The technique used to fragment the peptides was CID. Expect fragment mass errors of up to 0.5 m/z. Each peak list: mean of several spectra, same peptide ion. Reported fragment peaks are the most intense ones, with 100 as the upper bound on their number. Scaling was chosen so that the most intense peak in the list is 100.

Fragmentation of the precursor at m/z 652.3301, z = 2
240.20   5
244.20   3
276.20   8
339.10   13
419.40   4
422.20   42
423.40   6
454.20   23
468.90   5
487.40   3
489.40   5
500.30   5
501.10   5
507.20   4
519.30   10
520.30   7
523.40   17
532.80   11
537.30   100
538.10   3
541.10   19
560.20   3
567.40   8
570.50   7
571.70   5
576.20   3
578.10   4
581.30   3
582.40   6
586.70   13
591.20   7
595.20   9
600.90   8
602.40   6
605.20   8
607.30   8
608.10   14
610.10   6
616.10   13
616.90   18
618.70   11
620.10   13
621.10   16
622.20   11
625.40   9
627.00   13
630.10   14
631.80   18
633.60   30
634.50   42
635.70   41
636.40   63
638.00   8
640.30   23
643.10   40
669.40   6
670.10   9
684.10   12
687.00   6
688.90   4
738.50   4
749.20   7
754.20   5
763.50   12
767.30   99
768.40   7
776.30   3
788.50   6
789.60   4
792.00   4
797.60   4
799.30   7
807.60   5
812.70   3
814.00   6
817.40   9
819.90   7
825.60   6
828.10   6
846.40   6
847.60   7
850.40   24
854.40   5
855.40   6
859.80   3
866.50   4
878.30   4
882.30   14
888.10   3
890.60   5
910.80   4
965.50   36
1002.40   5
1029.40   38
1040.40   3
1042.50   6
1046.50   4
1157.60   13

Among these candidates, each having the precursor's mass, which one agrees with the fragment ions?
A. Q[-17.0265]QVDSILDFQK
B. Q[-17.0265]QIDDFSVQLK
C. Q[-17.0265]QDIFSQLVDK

A.

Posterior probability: 99%
Ion assignments: 422.20 is y3, 537.30 is y4, 763.50 is y6, 850.40 is y7, 965.50 is y8, 532.80 is y9 2+, 339.10 is b3, 454.20 is b4, 541.10 is b5, 767.30 is b7, 882.30 is b8, 1029.40 is b9, 1157.60 is b10, 1046.50 is y9-H2O, 854.40 is a8, 643.10 is p-H2O 2+, 423.40 is y3 iso1, 768.40 is b7 iso1